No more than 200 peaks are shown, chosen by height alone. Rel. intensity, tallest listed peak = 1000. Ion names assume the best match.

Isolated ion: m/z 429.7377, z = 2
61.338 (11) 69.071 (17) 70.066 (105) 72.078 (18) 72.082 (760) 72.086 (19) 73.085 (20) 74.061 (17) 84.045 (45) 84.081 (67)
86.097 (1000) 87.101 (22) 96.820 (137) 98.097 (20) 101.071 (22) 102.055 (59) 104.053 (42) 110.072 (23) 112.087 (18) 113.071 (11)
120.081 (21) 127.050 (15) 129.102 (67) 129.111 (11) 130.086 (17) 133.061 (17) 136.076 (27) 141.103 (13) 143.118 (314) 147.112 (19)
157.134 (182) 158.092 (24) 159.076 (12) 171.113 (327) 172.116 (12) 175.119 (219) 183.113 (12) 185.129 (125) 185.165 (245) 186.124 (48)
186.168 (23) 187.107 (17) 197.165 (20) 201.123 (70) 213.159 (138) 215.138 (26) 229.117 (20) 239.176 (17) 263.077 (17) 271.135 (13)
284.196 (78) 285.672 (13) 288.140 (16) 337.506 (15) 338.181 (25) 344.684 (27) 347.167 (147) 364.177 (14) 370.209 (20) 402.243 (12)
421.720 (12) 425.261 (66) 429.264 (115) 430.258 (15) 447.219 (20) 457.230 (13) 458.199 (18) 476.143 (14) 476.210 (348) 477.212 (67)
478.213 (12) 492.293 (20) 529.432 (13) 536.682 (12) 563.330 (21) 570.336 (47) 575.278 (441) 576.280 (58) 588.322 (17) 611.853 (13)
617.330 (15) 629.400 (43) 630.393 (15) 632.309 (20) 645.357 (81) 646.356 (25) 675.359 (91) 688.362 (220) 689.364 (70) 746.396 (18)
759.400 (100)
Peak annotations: y1 +R (175.12), y3 +GD (347.17), y4 +E (476.21), y5 +V (575.28), y5++ (288.14), y6 +I (688.36), y6++ (344.68), y7 +A (759.40), b2 +VA (171.11), b3 +I (284.20), y1-NH3 (158.09), y4-H2O (458.20), a2 (143.12), internal-AI-CO (157.13), internal-AI (185.13), internal-IV-CO (185.17), internal-VE-CO (201.12), internal-IV (213.16), internal-VE (229.12), V immonium (72.08), E-H2O immonium (84.05), L/I immonium (86.10), E immonium (102.06), R-NH3 immonium (112.09), V immonium iso1 (73.09), L/I immonium iso1 (87.10), b2 iso1 (172.12), internal-IV-CO iso1 (186.17), y4 iso1 (477.21), y4 iso2 (478.21), y5 iso1 (576.28), y6 iso1 (689.36)
Candidate sequences:
- VAIVEGDR [0.99]
Mods: none | Molecular formula: C36H63N11O13 | Monoisotopic mass: 857.4607 Da | Explained intensity: 75% | Neutral mass: 857.461 Da

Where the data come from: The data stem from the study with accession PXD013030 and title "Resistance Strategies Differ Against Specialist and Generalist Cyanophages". Proteins were subjected to digestion with trypsin. Spectra from Q Exactive, fragmentation method HCD.